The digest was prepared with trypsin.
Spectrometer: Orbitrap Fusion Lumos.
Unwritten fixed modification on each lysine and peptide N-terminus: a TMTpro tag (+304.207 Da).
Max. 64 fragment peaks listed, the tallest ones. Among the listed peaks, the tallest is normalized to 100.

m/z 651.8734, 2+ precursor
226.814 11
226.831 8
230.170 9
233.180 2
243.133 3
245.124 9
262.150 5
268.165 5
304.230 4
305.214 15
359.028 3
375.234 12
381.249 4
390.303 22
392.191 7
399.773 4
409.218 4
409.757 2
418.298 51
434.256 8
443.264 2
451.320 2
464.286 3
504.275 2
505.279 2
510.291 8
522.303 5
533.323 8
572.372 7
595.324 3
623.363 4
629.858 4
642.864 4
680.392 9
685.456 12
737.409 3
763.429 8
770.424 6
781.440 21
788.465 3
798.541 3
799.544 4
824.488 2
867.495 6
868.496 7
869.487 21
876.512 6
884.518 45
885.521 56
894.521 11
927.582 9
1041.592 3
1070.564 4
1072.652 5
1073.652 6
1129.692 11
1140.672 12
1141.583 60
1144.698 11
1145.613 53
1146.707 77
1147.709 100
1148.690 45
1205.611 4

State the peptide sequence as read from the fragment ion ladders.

Given a precursor m/z of 651.8734 and a charge of 2+, the neutral mass equals 1301.732 Da.

The y-ion series, read from the C-terminus, with a start of 19.018 (water plus a proton):
y2 262.150: +243.132 = a gap that could be R + S
y3 409.218: +147.068 = F
y4 522.303: +113.085 = L/I
y6 770.424: +248.121 = a gap that could be F + T
y7 869.487: +99.063 = V
The gap from the last y ion to the whole peptide (MH+) is 433.25, which corresponds to E with the terminal +304.21

Series: b; read from: N-terminus; start: a proton (1.007):
b1 434.256: +433.249 = E with the terminal +304.21
b2 533.323: +99.067 = V
b3 680.392: +147.069 = F
b4 781.440: +101.048 = T
b5 894.521: +113.081 = L/I
b6 1041.592: +147.071 = F
End of the b ladder to MH+ - H2O: 243.14 = a gap that could be R + S

What the steps support is EVFTLF[243.132]; they leave the rest open. Read L as L or I.

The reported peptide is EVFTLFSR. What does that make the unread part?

SR accounts for the 243.132 gap (calc. 243.133).
Peptide mass: 1301.730 Da (calculated).

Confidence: very strong, 99%
Explained peaks:
262.150 → y(2)+
409.218 → y(3)+
522.303 → y(4)+
770.424 → y(6)+
869.487 → y(7)+
434.256 → b(1)+
533.323 → b(2)+
680.392 → b(3)+
781.440 → b(4)+
894.521 → b(5)+
1041.592 → b(6)+
245.124 → y(2)-NH3+
392.191 → y(3)-NH3+
505.279 → y(4)-NH3+
763.429 → b(4)-H2O+
876.512 → b(5)-H2O+
642.864 → p-H2O++
305.214 → tag ion
Probable second peptide in the scan: LPGILELSR/2 at m/z 651.41, with y(3)+ 375.234, y(4)+ 504.275, b(3)+ 572.372, b(4)+ 685.456, b(5)+ 798.541, y(8)+ 884.518, b(6)+ 927.582